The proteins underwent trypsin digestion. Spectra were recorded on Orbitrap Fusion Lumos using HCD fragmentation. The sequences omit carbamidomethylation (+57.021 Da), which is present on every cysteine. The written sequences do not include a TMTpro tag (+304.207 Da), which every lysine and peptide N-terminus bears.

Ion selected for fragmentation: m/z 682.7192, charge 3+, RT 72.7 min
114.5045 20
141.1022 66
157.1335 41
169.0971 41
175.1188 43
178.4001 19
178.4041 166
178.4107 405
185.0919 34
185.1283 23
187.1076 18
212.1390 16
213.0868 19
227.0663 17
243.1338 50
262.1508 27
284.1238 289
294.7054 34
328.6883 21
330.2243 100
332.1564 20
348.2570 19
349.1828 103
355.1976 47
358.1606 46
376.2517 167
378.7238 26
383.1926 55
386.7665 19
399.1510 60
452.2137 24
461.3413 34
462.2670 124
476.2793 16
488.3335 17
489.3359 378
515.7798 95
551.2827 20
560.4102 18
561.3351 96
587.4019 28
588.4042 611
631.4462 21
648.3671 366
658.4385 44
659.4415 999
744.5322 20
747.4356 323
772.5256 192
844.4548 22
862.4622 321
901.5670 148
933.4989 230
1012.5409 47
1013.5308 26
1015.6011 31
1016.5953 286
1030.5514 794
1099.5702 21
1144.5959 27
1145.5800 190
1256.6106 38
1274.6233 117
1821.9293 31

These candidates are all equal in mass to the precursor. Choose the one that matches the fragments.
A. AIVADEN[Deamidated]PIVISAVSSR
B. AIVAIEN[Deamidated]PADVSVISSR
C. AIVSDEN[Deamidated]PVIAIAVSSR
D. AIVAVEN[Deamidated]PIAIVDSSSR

B (AIVAIEN[Deamidated]PADVSVISSR).

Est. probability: 0.99
Labelled peaks: [(175.1188, "y1"), (262.1508, "y2"), (349.1828, "y3"), (462.2670, "y4"), (561.3351, "y5"), (648.3671, "y6"), (747.4356, "y7"), (862.4622, "y8"), (933.4989, "y9"), (1030.5514, "y10"), (515.7798, "y10^2"), (1145.5800, "y11"), (1274.6233, "y12"), (376.2517, "b1"), (489.3359, "b2"), (588.4042, "b3"), (659.4415, "b4"), (772.5256, "b5"), (901.5670, "b6"), (1016.5953, "b7"), (332.1564, "y3-NH3"), (844.4548, "y8-H2O"), (1012.5409, "y10-H2O"), (1013.5308, "y10-NH3"), (1256.6106, "y12-H2O"), (348.2570, "a1"), (461.3413, "a2"), (560.4102, "a3"), (631.4462, "a4"), (744.5322, "a5"), (141.1022, "internal PA-CO"), (157.1335, "internal AI-CO"), (169.0971, "internal PA"), (185.0919, "internal N[Deamidated]P-CO"), (185.1283, "internal AI"), (187.1076, "internal VS"), (213.0868, "internal N[Deamidated]P"), (243.1338, "internal IE"), (284.1238, "internal N[Deamidated]PA"), (358.1606, "internal IEN[Deamidated]"), (383.1926, "internal PADV"), (399.1510, "internal N[Deamidated]PAD")]